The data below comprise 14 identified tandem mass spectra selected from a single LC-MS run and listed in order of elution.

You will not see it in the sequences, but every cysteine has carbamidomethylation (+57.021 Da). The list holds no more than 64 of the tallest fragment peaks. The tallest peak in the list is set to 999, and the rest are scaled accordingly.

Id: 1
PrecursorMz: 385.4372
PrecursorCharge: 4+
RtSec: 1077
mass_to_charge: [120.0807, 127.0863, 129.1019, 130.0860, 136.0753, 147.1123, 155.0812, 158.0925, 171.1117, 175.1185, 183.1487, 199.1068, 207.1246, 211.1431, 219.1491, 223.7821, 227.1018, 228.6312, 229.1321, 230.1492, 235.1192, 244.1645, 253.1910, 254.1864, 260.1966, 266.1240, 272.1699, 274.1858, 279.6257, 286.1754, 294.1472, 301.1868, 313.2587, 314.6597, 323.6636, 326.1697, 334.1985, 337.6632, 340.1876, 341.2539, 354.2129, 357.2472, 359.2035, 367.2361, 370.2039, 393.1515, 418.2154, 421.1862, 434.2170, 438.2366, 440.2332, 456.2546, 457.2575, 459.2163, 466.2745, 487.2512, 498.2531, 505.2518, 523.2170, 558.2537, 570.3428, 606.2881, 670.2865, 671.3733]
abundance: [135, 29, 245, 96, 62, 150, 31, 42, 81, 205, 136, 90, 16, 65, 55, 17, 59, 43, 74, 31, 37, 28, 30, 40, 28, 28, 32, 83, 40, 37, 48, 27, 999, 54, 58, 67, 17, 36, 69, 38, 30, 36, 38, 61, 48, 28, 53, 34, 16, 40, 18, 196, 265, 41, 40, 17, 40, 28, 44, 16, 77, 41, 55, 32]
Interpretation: QEAHPHGLNHGWR
ID confidence: 0.90
Share of listed intensity explained: 8%; Species: Mus musculus; Observed mass: 1537.720 Da
Assigned peaks:
* 158.0925 = y1-NH3
* 175.1185 = y1
* 223.7821 = y5+++
* 326.1697 = y8+++
* 418.2154 = y3

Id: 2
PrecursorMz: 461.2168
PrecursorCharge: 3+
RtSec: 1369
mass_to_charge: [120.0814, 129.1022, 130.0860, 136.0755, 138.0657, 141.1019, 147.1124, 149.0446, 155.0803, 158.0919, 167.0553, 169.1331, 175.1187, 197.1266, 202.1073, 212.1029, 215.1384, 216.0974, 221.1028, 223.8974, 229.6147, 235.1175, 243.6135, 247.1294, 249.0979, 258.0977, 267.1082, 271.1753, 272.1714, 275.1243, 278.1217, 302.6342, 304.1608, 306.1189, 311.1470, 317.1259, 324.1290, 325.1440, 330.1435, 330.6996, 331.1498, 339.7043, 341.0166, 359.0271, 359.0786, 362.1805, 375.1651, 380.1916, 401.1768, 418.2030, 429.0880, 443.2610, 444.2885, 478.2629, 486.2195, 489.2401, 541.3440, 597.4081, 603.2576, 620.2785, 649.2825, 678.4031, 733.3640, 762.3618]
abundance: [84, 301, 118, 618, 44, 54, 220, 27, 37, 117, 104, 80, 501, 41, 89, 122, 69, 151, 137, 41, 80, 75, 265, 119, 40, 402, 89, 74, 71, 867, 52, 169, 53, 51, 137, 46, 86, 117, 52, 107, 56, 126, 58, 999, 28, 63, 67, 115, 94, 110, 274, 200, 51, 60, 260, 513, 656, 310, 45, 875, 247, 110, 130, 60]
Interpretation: HHPNYLMANER
ID confidence: 0.99
Share of listed intensity explained: 47%; Observed mass: 1380.629 Da
Assigned peaks:
* 136.0755 = Imm-Y
* 138.0657 = b2++
* 158.0919 = y1-NH3
* 175.1187 = y1
* 212.1029 = int PN
* 235.1175 = int HP
* 243.6135 = b4++
* 247.1294 = a2
* 275.1243 = b2
* 304.1608 = y2
* 317.1259 = int MAN
* 325.1440 = b5++
* 375.1651 = int PNY
* 401.1768 = y3-NH3
* 418.2030 = y3
* 486.2195 = b4
* 489.2401 = y4
* 603.2576 = y5-NH3
* 620.2785 = y5
* 649.2825 = b5
* 733.3640 = y6
* 762.3618 = b6

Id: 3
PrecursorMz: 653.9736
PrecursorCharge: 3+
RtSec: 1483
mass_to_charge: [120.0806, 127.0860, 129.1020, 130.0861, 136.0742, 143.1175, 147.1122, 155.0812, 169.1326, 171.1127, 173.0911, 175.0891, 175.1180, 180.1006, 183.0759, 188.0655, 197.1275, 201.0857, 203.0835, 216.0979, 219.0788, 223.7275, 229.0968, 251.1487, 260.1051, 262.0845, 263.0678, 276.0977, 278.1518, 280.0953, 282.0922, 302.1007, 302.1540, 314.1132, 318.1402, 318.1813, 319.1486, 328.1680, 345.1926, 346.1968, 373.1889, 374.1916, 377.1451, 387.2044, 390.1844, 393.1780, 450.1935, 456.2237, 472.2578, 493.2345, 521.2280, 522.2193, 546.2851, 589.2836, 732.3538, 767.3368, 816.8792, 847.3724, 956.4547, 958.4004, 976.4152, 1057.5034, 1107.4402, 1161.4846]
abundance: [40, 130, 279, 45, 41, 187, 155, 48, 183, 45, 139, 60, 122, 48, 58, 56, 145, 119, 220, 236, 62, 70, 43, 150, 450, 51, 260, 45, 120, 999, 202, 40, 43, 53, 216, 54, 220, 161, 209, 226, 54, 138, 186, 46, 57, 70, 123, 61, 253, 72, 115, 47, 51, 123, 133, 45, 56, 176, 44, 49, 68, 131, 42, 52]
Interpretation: MPVVTEGSQNHGHNPPMK
ID confidence: 0.90
Share of listed intensity explained: 14%; Species: Mus musculus; Observed mass: 1958.899 Da
Assigned peaks:
* 129.1020 = y1-H2O
* 130.0861 = y1-NH3
* 147.1122 = y1
* 229.0968 = b2
* 278.1518 = y2
* 328.1680 = b3
* 472.2578 = y4
* 767.3368 = y14++
* 816.8792 = y15++

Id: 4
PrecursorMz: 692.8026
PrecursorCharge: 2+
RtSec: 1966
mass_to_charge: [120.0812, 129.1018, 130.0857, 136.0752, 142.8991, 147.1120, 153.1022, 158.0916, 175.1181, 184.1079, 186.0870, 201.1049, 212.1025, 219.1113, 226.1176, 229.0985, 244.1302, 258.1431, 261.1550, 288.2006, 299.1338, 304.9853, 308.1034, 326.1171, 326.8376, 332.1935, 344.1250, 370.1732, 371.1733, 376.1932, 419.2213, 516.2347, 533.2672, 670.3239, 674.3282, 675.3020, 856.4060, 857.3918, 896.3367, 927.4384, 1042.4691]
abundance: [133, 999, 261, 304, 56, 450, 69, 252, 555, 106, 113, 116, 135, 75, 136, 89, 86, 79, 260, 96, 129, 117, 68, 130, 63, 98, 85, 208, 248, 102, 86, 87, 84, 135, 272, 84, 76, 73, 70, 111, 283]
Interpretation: NPMDAWHNSANK
ID confidence: 0.99
Share of listed intensity explained: 50%; Species: Mus musculus; Observed mass: 1383.591 Da
Assigned peaks:
* 129.1018 = y1-H2O
* 130.0857 = y1-NH3
* 147.1120 = y1
* 184.1079 = a2
* 212.1025 = b2
* 244.1302 = y2-NH3
* 261.1550 = y2
* 326.1171 = b3-NH3
* 332.1935 = y3
* 344.1250 = int PMD
* 419.2213 = y4
* 516.2347 = y5-NH3
* 533.2672 = y5
* 670.3239 = y6
* 856.4060 = y7
* 927.4384 = y8
* 1042.4691 = y9

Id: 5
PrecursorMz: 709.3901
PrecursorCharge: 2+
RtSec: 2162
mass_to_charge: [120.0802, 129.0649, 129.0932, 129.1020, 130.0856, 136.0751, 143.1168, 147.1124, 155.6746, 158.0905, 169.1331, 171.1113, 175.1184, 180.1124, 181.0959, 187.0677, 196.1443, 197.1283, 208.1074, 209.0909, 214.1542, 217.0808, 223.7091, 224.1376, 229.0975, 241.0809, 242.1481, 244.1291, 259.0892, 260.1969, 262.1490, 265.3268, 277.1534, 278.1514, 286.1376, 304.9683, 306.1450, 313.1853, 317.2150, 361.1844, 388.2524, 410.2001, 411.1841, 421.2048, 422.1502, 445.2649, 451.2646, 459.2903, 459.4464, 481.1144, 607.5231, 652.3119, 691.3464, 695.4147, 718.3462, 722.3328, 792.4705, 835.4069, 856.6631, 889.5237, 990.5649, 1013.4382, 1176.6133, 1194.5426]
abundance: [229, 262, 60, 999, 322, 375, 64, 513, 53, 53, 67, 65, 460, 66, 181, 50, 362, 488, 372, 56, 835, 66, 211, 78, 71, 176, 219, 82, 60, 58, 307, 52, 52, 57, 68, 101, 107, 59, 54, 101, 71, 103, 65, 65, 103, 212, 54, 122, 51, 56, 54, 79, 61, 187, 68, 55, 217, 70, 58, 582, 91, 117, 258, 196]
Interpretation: QIADTPPHVAAGLK
ID confidence: 0.99
Share of listed intensity explained: 46%; Species: Mus musculus; Observed mass: 1416.766 Da
Assigned peaks:
* 129.1020 = y1-H2O
* 130.0856 = y1-NH3
* 147.1124 = y1
* 214.1542 = a2
* 224.1376 = b2-H2O
* 242.1481 = b2
* 260.1969 = y2
* 313.1853 = b3
* 317.2150 = y3
* 388.2524 = y4
* 410.2001 = b4-H2O
* 411.1841 = b4-NH3
* 445.2649 = y9++
* 459.2903 = y5
* 695.4147 = y7
* 792.4705 = y8
* 889.5237 = y9
* 990.5649 = y10
* 1176.6133 = y12

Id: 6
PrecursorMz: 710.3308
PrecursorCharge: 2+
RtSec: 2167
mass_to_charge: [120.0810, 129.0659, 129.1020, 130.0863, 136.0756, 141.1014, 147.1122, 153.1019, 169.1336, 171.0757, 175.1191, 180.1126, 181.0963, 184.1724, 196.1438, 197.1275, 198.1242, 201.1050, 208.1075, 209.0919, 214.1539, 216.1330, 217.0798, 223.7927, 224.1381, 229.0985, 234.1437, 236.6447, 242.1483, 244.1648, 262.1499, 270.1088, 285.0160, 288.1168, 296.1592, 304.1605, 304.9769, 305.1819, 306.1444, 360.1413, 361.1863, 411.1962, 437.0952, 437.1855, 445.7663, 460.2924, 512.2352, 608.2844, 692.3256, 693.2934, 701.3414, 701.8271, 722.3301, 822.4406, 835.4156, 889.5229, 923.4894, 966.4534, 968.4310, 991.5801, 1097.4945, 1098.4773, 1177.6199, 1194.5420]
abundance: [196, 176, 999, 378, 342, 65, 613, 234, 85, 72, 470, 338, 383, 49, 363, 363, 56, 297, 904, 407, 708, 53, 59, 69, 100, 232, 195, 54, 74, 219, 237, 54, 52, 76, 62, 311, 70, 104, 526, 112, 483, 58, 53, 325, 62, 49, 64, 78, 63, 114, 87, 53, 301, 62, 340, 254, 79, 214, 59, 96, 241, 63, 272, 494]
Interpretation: QPPMMLNSSEASK
ID confidence: 0.99
Share of listed intensity explained: 47%; Species: Mus musculus; Observed mass: 1418.647 Da
Assigned peaks:
* 129.1020 = y1-H2O
* 130.0863 = y1-NH3
* 147.1122 = y1
* 198.1242 = a2
* 208.1075 = b2-H2O
* 209.0919 = b2-NH3
* 216.1330 = y2-H2O
* 234.1437 = y2
* 270.1088 = int SEA-H2O
* 288.1168 = int SEA
* 305.1819 = y3
* 306.1444 = b3-NH3
* 360.1413 = int PMM
* 437.1855 = b4-NH3
* 608.2844 = y6
* 701.8271 = precursor-NH3++
* 722.3301 = y7
* 835.4156 = y8
* 966.4534 = y9
* 968.4310 = b9-H2O
* 1097.4945 = y10
* 1194.5420 = y11

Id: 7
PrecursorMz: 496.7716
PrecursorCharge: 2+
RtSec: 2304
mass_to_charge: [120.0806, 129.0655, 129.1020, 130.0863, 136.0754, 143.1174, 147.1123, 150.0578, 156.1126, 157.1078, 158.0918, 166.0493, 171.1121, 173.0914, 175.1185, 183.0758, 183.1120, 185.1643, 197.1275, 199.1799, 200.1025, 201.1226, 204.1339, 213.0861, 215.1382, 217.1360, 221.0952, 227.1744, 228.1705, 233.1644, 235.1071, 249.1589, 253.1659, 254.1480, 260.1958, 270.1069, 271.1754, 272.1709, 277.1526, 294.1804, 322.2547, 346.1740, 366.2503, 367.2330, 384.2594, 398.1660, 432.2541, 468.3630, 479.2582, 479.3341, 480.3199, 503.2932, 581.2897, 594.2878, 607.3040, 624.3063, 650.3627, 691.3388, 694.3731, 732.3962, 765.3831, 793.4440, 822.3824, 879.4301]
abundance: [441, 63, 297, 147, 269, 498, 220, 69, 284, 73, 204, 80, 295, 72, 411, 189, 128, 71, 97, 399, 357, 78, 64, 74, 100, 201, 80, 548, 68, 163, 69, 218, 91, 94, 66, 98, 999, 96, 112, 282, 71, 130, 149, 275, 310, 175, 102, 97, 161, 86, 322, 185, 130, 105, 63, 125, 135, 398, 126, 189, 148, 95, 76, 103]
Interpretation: AQVIATDFK
ID confidence: 0.99
Share of listed intensity explained: 28%; Species: Mus musculus; Observed mass: 991.529 Da
Assigned peaks:
* 120.0806 = Imm-F
* 129.1020 = y1-H2O
* 130.0863 = y1-NH3
* 147.1123 = y1
* 183.0758 = b2-NH3
* 200.1025 = b2
* 271.1754 = a3
* 277.1526 = y2-NH3
* 294.1804 = y2
* 581.2897 = y5
* 694.3731 = y6
* 793.4440 = y7

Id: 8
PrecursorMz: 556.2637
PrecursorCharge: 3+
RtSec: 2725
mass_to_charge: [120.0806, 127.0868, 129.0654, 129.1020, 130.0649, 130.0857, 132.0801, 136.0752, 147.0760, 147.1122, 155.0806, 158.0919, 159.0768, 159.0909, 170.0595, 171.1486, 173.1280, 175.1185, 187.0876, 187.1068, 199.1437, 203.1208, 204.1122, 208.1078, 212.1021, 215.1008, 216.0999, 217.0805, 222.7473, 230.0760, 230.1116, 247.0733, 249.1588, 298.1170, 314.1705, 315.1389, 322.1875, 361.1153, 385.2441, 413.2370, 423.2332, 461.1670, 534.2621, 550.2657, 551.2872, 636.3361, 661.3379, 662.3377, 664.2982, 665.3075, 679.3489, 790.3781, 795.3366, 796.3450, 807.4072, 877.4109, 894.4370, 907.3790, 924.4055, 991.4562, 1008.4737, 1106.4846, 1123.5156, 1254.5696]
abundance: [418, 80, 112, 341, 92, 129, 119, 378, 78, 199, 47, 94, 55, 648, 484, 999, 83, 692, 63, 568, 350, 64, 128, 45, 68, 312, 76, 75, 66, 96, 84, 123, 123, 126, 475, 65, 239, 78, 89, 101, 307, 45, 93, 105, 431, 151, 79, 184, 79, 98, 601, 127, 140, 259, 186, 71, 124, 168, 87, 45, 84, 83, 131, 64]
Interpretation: VVDVMDNSQQQTFR
ID confidence: 0.99
Share of listed intensity explained: 60%; Species: Mus musculus; Observed mass: 1665.769 Da
Assigned peaks:
* 120.0806 = Imm-F
* 158.0919 = y1-NH3
* 171.1486 = a2
* 175.1185 = y1
* 187.1068 = int VD-CO
* 199.1437 = b2
* 212.1021 = int QT-H2O
* 215.1008 = int VD
* 230.0760 = int DN
* 230.1116 = int QT
* 247.0733 = int MD
* 314.1705 = b3
* 322.1875 = y2
* 361.1153 = int MDN
* 385.2441 = a4
* 413.2370 = b4
* 423.2332 = y3
* 461.1670 = int DVMD
* 534.2621 = y4-NH3
* 550.2657 = precursor-H2O+++
* 551.2872 = y4
* 661.3379 = y5-H2O
* 679.3489 = y5
* 790.3781 = y6-NH3
* 807.4072 = y6
* 877.4109 = y7-NH3
* 894.4370 = y7
* 991.4562 = y8-NH3
* 1008.4737 = y8
* 1106.4846 = y9-NH3
* 1123.5156 = y9

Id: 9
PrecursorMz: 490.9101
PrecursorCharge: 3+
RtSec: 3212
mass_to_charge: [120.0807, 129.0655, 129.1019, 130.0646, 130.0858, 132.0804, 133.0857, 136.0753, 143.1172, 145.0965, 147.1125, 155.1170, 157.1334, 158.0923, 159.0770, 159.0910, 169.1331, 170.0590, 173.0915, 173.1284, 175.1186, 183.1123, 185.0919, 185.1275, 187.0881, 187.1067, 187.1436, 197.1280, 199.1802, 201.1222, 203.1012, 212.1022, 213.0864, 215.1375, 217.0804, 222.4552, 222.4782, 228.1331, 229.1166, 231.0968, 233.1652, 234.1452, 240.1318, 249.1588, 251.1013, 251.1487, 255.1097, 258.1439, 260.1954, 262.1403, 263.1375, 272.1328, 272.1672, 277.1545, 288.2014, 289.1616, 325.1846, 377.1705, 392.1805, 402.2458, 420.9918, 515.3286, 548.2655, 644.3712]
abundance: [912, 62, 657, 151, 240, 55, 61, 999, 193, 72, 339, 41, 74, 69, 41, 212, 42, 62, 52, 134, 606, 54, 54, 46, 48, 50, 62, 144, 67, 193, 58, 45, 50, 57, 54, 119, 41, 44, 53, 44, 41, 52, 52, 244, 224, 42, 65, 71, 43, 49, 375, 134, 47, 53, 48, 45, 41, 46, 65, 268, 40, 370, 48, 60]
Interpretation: YIDYGNTEILNR
ID confidence: 0.99
Share of listed intensity explained: 33%; Species: Mus musculus; Observed mass: 1469.708 Da
Assigned peaks:
* 136.0753 = Imm-Y
* 158.0923 = y1-NH3
* 175.1186 = y1
* 249.1588 = a2
* 272.1328 = y2-NH3
* 277.1545 = b2
* 289.1616 = y2
* 392.1805 = b3
* 402.2458 = y3
* 515.3286 = y4
* 644.3712 = y5

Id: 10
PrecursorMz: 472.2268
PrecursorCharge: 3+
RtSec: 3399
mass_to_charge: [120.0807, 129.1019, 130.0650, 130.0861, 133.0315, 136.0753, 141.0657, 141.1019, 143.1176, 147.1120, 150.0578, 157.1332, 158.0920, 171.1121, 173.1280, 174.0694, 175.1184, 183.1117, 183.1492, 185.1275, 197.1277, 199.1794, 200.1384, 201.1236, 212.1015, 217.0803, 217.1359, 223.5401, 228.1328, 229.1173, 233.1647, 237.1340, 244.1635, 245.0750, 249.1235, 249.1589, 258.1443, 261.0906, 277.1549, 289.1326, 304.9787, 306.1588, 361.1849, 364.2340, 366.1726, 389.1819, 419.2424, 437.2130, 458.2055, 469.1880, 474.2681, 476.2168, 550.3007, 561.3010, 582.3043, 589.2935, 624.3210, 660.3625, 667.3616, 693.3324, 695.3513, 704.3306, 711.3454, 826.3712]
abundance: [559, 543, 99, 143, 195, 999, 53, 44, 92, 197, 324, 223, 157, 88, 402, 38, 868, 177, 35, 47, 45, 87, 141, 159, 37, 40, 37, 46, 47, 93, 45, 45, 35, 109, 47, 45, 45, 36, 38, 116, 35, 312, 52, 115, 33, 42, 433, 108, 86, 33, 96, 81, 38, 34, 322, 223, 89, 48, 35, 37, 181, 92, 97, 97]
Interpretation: KMESIDEYIMR
ID confidence: 0.99
Share of listed intensity explained: 55%; Species: Mus musculus; Observed mass: 1413.659 Da
Assigned peaks:
* 136.0753 = Imm-Y
* 158.0920 = y1-NH3
* 173.1280 = int SI-CO
* 175.1184 = y1
* 183.1117 = int SI-H2O
* 201.1236 = int SI
* 217.0803 = int ES
* 229.1173 = int ID
* 245.0750 = int DE
* 249.1589 = int YI-CO
* 261.0906 = int ME
* 277.1549 = int YI
* 289.1326 = y2-NH3
* 306.1588 = y2
* 361.1849 = a3
* 389.1819 = b3
* 419.2424 = y3
* 458.2055 = b4-H2O
* 476.2168 = b4
* 561.3010 = a5
* 582.3043 = y4
* 589.2935 = b5
* 693.3324 = y5-H2O
* 704.3306 = b6
* 711.3454 = y5
* 826.3712 = y6

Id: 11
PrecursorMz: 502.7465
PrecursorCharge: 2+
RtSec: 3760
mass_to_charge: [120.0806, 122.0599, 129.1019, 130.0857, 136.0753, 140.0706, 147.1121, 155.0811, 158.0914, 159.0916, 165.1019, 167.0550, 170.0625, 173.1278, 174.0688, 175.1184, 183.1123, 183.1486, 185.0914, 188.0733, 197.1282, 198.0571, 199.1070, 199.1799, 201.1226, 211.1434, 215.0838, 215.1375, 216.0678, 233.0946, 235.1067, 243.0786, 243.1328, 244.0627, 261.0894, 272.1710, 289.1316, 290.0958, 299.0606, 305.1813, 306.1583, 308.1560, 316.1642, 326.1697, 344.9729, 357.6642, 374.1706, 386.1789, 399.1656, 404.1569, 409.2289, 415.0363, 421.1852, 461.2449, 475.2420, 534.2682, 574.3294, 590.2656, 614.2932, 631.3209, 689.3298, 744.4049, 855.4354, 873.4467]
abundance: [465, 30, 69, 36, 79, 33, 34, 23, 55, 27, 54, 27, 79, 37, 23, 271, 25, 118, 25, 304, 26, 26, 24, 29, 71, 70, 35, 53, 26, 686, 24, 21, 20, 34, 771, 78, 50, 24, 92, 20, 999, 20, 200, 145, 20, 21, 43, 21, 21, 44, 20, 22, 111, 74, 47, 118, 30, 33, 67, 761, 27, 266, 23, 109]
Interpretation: MELPLDMR
ID confidence: 0.99
Share of listed intensity explained: 69%; Species: Mus musculus; Observed mass: 1003.478 Da
Assigned peaks:
* 158.0914 = y1-NH3
* 175.1184 = y1
* 183.1486 = int LP-CO
* 211.1434 = int LP
* 215.1375 = int EL-CO
* 233.0946 = a2
* 243.0786 = b2-H2O
* 243.1328 = int EL
* 261.0894 = b2
* 289.1316 = y2-NH3
* 306.1583 = y2
* 316.1642 = y5++
* 326.1697 = int PLD
* 374.1706 = b3
* 404.1569 = y3-NH3
* 421.1852 = y3
* 534.2682 = y4
* 614.2932 = y5-NH3
* 631.3209 = y5
* 744.4049 = y6
* 855.4354 = y7-H2O
* 873.4467 = y7

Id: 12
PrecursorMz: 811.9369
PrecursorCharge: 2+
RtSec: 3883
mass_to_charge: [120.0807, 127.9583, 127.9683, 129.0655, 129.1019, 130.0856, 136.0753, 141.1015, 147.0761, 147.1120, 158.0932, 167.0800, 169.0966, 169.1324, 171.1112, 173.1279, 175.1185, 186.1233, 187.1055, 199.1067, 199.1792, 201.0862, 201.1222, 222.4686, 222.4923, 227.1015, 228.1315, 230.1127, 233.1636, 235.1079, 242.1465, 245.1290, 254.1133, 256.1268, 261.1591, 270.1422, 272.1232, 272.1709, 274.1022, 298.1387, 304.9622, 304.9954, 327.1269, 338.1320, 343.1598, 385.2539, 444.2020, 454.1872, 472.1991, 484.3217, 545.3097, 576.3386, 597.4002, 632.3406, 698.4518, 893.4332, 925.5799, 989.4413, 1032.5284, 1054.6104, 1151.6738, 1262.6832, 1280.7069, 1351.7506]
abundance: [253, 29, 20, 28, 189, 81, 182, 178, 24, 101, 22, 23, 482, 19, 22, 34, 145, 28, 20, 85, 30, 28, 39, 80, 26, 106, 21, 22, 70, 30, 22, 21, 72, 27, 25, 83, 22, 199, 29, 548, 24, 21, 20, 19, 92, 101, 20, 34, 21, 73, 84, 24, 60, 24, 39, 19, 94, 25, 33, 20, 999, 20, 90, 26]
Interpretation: SSPAEPELNTIVIPR
ID confidence: 0.99
Share of listed intensity explained: 67%; Species: Mus musculus; Observed mass: 1621.859 Da
Assigned peaks:
* 141.1015 = int PA-CO
* 147.0761 = a2
* 158.0932 = y1-NH3
* 169.0966 = int PA
* 175.1185 = y1
* 199.1067 = int EP-CO
* 201.0862 = int AE
* 227.1015 = int EP
* 228.1315 = int LN
* 254.1133 = b3-H2O
* 256.1268 = int SPA
* 272.1232 = b3
* 272.1709 = y2
* 298.1387 = int PAE
* 343.1598 = b4
* 385.2539 = y3
* 454.1872 = b5-H2O
* 472.1991 = b5
* 484.3217 = y4
* 576.3386 = y10++
* 597.4002 = y5
* 632.3406 = y11-NH3++
* 698.4518 = y6
* 925.5799 = y8
* 1054.6104 = y9
* 1151.6738 = y10
* 1280.7069 = y11
* 1351.7506 = y12

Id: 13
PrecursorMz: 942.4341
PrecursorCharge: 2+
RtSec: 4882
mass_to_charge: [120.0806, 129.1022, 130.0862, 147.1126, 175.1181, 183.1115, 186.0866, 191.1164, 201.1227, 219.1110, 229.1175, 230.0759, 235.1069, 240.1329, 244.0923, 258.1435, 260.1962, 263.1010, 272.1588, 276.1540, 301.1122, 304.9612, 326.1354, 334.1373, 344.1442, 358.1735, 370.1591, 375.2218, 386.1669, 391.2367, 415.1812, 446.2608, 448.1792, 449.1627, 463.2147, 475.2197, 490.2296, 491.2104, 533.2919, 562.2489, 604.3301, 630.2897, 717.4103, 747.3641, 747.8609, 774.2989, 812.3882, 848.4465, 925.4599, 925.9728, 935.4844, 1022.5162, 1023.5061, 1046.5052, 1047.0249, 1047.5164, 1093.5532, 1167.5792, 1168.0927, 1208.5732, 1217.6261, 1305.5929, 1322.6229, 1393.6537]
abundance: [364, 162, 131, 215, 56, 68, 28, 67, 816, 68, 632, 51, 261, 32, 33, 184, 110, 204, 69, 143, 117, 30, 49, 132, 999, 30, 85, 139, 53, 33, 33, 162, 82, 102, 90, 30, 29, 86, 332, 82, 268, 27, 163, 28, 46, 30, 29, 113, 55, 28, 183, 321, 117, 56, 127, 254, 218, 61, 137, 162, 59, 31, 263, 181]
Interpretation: DLDFANDASSMLASAVEK
ID confidence: 0.99
Share of listed intensity explained: 81%; Species: Mus musculus; Observed mass: 1882.854 Da
Assigned peaks:
* 120.0806 = Imm-F
* 129.1022 = y1-H2O
* 130.0862 = y1-NH3
* 147.1126 = y1
* 186.0866 = int AN
* 191.1164 = int FA-CO
* 201.1227 = a2
* 219.1110 = int FA
* 229.1175 = b2
* 230.0759 = int ND
* 235.1069 = int DF-CO
* 258.1435 = y2-H2O
* 263.1010 = int DF
* 272.1588 = int LAS
* 276.1540 = y2
* 301.1122 = int AND
* 326.1354 = b3-H2O
* 334.1373 = int DFA
* 344.1442 = b3
* 375.2218 = y3
* 446.2608 = y4
* 448.1792 = int DFAN
* 463.2147 = a4
* 491.2104 = b4
* 533.2919 = y5
* 562.2489 = b5
* 604.3301 = y6
* 717.4103 = y7
* 774.2989 = b7-NH3
* 848.4465 = y8
* 935.4844 = y9
* 1022.5162 = y10
* 1093.5532 = y11
* 1208.5732 = y12
* 1305.5929 = y13-NH3
* 1322.6229 = y13
* 1393.6537 = y14

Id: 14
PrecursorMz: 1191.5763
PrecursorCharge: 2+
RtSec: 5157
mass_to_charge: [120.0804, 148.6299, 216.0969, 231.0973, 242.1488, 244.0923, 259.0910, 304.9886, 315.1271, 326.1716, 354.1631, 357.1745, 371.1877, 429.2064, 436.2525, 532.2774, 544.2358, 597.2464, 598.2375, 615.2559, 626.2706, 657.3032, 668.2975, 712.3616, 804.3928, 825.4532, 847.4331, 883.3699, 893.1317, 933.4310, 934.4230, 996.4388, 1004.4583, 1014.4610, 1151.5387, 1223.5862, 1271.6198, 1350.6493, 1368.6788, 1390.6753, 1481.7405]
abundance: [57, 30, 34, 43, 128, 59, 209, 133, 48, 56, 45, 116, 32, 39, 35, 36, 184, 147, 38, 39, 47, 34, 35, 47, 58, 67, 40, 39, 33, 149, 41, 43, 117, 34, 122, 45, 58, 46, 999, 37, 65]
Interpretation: EEIQDASQLPPSFDLFEAFAK
ID confidence: 0.90
Share of listed intensity explained: 76%; Species: Mus musculus; Observed mass: 2381.138 Da
Assigned peaks:
* 120.0804 = Imm-F
* 216.0969 = int SQ
* 231.0973 = a2
* 242.1488 = int IQ
* 244.0923 = int QD
* 259.0910 = b2
* 315.1271 = int QDA
* 354.1631 = b3-H2O
* 357.1745 = int IQD
* 371.1877 = int EIQ
* 436.2525 = y4
* 544.2358 = int PPSFD
* 597.2464 = b5-H2O
* 598.2375 = b5-NH3
* 615.2559 = b5
* 668.2975 = b6-H2O
* 712.3616 = y6
* 825.4532 = y7
* 883.3699 = b8-H2O
* 933.4310 = y17-NH3++
* 996.4388 = b9-H2O
* 1014.4610 = b9
* 1271.6198 = y11
* 1350.6493 = y12-H2O
* 1368.6788 = y12
* 1481.7405 = y13

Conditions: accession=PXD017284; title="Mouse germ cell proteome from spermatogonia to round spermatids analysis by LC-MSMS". organism=Mus musculus. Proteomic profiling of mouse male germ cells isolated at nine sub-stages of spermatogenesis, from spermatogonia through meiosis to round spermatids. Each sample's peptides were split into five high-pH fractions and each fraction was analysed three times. The sample: material: male germ cells; fraction: fraction 2. Proteins were subjected to digestion with trypsin. The fragmentation method was HCD, and the measurements were made on Q Exactive HF.